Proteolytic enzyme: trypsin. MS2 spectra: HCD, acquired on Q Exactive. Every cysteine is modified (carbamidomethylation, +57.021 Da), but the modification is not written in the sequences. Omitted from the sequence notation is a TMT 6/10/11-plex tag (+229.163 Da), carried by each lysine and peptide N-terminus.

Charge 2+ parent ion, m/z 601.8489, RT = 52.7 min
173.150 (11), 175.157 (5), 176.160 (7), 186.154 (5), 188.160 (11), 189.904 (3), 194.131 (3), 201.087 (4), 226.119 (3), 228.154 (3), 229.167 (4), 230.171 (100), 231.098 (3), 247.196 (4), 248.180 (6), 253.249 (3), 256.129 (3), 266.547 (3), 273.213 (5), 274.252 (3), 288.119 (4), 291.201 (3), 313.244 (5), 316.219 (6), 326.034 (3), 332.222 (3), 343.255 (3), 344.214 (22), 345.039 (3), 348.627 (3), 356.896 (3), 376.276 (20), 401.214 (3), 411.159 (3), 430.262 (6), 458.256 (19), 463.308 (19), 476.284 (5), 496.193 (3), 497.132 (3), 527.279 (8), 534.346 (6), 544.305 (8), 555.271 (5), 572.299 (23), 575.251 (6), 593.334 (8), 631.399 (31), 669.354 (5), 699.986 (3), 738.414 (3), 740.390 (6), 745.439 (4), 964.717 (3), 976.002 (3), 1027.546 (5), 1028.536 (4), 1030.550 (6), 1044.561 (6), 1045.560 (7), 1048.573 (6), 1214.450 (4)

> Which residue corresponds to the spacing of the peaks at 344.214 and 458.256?
The interval measures 114.042 and matches asparagine (N), residue mass 114.043.

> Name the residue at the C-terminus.
Lysine [K].

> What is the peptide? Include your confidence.
NNNPASK
How sure: 99%

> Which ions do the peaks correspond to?
230.171 is tag ion | 631.399 is y4 | 572.299 is b3 | 344.214 is b1 | 376.276 is y1 | 463.308 is y2 | 458.256 is b2 | 544.305 is a3 | 593.334 is p-NH3²⁺ | 740.390 is b5 | 430.262 is a2 | 316.219 is a1 | 534.346 is y3 | 555.271 is b3-NH3 | 669.354 is b4 | 745.439 is y5 | 256.129 is int PAS

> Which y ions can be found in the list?
y1, y2, y3, y4 and y5.

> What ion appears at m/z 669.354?
The ion b4 accounts for m/z 669.354: the first 4 residues (NNNP), charge 1+.

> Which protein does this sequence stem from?
Teneurin-3 (Tenm3, Q9WTS6), residues 2405 to 2411.

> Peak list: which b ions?
b1, b2, b3, b4 and b5.